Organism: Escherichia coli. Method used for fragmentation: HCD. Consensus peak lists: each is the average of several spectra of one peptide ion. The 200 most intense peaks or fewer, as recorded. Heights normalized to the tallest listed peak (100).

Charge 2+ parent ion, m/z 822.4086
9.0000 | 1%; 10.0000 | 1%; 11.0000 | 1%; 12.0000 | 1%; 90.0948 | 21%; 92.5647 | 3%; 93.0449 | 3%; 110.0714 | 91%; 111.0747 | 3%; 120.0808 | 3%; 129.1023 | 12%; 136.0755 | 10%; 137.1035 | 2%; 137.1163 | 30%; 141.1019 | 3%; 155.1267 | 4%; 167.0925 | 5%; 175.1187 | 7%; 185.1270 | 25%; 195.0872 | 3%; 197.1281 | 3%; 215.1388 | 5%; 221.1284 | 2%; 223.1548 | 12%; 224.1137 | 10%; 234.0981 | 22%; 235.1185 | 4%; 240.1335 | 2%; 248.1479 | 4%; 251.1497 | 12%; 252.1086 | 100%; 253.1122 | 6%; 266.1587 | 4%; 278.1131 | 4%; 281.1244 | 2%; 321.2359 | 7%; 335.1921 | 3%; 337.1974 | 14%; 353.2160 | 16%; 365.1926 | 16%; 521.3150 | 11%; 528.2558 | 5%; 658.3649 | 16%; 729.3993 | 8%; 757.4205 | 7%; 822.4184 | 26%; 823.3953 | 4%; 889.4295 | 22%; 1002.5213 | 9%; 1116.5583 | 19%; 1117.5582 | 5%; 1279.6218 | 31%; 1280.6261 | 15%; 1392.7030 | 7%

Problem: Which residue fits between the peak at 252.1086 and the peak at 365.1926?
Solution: Observed 113.0840, residue mass 113.0841, matched to leucine or isoleucine (L/I).

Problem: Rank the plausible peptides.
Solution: GGHIYNIC[+57.0215]APAHPAR[+10.0083], 0.99

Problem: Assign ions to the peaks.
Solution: 110.0714 (imm. H), 111.0747 (imm. H 13C), 136.0755 (imm. Y), 167.0925 (internal-GH-CO), 185.1270 (y(1)), 195.0872 (internal-GH), 223.1548 (internal-HI-CO), 224.1137 (a(3)), 234.0981 (b(3)-H2O), 235.1185 (internal-HP), 240.1335 (internal-APA), 251.1497 (internal-HI), 252.1086 (b(3)), 253.1122 (b(3) 13C), 278.1131 (internal-YN), 337.1974 (a(4)), 353.2160 (y(3)), 365.1926 (b(4)), 528.2558 (b(5)), 658.3649 (y(6)), 729.3993 (y(7)), 822.4184 (precursor++), 889.4295 (y(8)), 1002.5213 (y(9)), 1116.5583 (y(10)), 1117.5582 (y(10) 13C), 1279.6218 (y(11)), 1280.6261 (y(11) 13C), 1392.7030 (y(12))

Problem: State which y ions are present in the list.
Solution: y1, y3, y6, y7, y8, y9, y10, y11 and y12.